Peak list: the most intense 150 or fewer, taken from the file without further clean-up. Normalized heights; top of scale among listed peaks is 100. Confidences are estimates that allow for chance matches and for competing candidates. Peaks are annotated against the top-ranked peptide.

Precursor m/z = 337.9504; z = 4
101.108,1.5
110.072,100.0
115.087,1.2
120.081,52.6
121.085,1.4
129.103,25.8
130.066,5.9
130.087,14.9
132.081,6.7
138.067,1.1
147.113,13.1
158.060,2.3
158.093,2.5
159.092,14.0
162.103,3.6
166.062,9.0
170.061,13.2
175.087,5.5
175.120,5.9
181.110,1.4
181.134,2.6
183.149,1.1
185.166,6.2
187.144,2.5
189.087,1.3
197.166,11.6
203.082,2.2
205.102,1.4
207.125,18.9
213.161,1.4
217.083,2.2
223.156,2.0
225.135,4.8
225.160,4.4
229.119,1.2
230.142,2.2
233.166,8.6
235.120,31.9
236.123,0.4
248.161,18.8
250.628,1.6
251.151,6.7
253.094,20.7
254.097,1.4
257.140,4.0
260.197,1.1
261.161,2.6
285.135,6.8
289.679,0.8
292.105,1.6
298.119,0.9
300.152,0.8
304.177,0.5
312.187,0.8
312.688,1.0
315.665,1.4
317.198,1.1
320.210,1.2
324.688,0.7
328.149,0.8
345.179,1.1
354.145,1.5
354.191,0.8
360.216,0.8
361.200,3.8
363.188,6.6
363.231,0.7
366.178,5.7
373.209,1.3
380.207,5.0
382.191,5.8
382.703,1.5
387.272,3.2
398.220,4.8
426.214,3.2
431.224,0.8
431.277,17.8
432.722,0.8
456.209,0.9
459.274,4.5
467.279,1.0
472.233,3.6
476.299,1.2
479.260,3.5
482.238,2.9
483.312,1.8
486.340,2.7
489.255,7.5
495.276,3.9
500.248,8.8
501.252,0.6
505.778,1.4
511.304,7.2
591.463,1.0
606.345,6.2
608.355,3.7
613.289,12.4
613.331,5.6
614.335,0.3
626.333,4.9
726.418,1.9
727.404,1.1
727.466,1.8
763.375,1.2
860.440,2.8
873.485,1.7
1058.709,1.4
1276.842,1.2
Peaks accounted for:
y(1) +K: 147.113
y(2) +T: 248.161
y(3) +D: 363.188
y(4) +H: 500.248
y(4)²⁺: 250.628
y(5) +L: 613.331
y(6) +L: 726.418
y(7) +F: 873.485
y(8)²⁺ +H: 505.778
b(4): 476.299
b(5)²⁺ +F: 312.187
y(1)-H2O: 129.103
y(1)-NH3: 130.087
y(3)-H2O: 345.179
y(4)-H2O: 482.238
b(2)-NH3: 225.160
b(4)-NH3: 459.274
b(4)-NH3²⁺: 230.142
b(5)-NH3: 606.345
b(6)-NH3²⁺: 360.216
a(1): 101.108
int(DT-CO): 189.087
int(PH-CO): 207.125
int(DT): 217.083
int(LH-CO): 223.156
int(FL-CO): 233.166
int(PH): 235.120
int(LH): 251.151
int(HD): 253.094
int(HF-CO): 257.140
int(FL): 261.161
int(HF): 285.135
int(LHD): 366.178
int(PHF): 382.191
int(HFL): 398.220
int(LLHD): 479.260
int(IPHF): 495.276
int(HFLL): 511.304
int(PHFLL): 608.355
H immonium: 110.072
F immonium: 120.081
F immonium isotope: 121.085
int(PH) isotope: 236.123
int(HD) isotope: 254.097
y(4) isotope: 501.252
y(5) isotope: 614.335
Likeliest peptide: KIPHFLLHDTK
Certainty: almost certain
Formula: C64H101N17O15 | Error: +4.6 ppm | Backbone bonds with an ion: 8 of 10 | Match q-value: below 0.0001 | From protein: NAD nucleotidase (nadN, A0AAE6ISJ6) | Neutral mass: 1347.772 Da | Order not fixed by the main ion series: K1-P3

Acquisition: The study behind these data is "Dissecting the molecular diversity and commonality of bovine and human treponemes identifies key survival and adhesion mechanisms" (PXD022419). Experimental condition: material: cell pellet. The enzyme used for digestion was trypsin. Acquisition instrument: Q Exactive.